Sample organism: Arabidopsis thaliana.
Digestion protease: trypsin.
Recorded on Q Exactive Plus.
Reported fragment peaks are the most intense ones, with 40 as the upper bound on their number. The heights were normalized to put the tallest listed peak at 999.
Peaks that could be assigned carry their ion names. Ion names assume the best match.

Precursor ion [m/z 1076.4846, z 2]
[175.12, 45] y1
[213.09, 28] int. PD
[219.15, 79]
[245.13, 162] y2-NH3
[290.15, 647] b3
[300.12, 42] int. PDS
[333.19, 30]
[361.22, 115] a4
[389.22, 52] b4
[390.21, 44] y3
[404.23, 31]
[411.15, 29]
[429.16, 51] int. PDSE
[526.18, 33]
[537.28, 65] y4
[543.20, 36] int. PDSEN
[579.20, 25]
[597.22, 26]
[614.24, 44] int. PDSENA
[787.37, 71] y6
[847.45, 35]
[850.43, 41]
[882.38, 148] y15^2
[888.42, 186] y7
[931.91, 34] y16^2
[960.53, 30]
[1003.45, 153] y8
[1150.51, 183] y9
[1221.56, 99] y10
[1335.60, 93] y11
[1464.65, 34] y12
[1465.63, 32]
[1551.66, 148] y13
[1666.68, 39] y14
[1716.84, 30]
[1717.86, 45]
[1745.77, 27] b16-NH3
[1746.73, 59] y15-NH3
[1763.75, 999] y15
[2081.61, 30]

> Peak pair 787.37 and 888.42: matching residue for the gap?
Measured gap 101.05 versus residue mass 101.05: a match to threonine (T).

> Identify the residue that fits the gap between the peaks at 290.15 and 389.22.
The step is 99.07; valine (V) has residue mass 99.07 and matches it.

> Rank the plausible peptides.
AAFVPDSENAFDTSYFQSR
ID confidence: 99%

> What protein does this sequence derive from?
Probable serine/threonine protein kinase IRE3 (IRE3, F4HYG2), residues 1124 to 1142; number of other genes with the same peptide: 3.